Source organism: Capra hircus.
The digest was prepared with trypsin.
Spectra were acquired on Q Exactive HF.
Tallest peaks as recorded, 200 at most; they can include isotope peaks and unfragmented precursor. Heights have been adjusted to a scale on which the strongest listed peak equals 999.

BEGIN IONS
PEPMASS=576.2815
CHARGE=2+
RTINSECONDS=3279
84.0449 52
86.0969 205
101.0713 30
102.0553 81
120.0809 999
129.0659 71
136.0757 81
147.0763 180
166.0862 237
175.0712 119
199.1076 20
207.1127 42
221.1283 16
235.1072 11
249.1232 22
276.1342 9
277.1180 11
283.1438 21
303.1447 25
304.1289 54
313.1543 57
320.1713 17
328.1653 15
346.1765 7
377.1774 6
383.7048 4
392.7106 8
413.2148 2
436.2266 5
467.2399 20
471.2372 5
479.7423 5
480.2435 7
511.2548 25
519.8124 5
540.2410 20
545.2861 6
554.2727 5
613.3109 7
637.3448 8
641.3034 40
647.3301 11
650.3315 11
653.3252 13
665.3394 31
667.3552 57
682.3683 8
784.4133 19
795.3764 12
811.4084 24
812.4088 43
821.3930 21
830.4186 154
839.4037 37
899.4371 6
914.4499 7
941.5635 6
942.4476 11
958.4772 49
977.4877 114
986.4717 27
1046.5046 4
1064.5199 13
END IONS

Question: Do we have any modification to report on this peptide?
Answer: No, none.

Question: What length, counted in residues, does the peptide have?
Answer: 9 amino acid residues.

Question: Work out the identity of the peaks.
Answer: imm. F 120.08, imm. Y 136.08, a2 147.08, y1 166.09, b2 175.07, int PT 199.11, int SF-CO 207.11, int TF-CO 221.13, int SF 235.11, int TF 249.12, b3-H2O 304.13, y2 313.15, int YR 320.17, int PTF-H2O 328.17, int PTF 346.18, int FYR 467.24, y7-H2O²⁺ 480.24, y4 511.25, int SFYR 554.27, a5 613.31, b5 641.30, y5-NH3 650.33, y5 667.36, a7 811.41, y6-H2O 812.41, b7-H2O 821.39, y6 830.42, b7 839.40, a8 958.48, y7 977.49, b8 986.47, y8-H2O 1046.50, y8 1064.52

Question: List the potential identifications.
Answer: SSFYRPTFF
Conf.: 99%

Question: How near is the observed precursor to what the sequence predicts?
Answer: The m/z should be 576.2796 in theory, so the error is +3.2 ppm.

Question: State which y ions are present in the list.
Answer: y1, y2, y4, y5, y6, y7 and y8.